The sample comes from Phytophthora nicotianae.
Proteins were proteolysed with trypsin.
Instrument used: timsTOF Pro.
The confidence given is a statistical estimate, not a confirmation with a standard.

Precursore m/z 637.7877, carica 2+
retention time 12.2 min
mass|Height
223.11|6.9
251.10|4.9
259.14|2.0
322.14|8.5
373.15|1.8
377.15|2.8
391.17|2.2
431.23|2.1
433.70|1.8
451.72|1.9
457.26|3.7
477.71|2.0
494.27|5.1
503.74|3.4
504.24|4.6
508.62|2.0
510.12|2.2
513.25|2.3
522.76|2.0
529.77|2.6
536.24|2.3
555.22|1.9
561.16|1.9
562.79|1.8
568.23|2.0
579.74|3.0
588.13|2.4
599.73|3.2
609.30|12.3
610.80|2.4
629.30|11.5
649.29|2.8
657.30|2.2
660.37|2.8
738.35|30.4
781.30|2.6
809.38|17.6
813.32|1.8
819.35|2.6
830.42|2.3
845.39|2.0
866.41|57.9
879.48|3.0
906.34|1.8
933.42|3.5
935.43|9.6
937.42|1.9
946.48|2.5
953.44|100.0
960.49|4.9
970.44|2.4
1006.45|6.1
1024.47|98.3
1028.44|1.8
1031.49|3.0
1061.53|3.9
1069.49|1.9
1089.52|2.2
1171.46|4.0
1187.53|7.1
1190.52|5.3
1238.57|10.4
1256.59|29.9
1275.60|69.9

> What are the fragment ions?
a2 at 223.11 | b2 at 251.10 | b3 at 322.14 | b4-H2O at 391.17 | y8++ at 433.70 | y4 at 494.27 | y10-H2O++ at 503.74 | y5 at 609.30 | y6 at 738.35 | b8 at 781.30 | y7 at 809.38 | y8 at 866.41 | y9-H2O at 935.43 | y9 at 953.44 | y10-H2O at 1006.45 | y10 at 1024.47 | y11 at 1187.53

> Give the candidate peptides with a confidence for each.
  SYASGAEDGYVR (prob. 0.99)

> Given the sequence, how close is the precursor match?
Theoretical m/z 637.7860; mass error +2.6 ppm.

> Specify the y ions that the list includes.
y4, y5, y6, y7, y8, y9, y10 and y11.

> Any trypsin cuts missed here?
No missed cleavages.

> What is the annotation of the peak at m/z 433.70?
m/z 433.70 is assigned as y8++, that is, the last 8 residues (GAEDGYVR), charge 2+.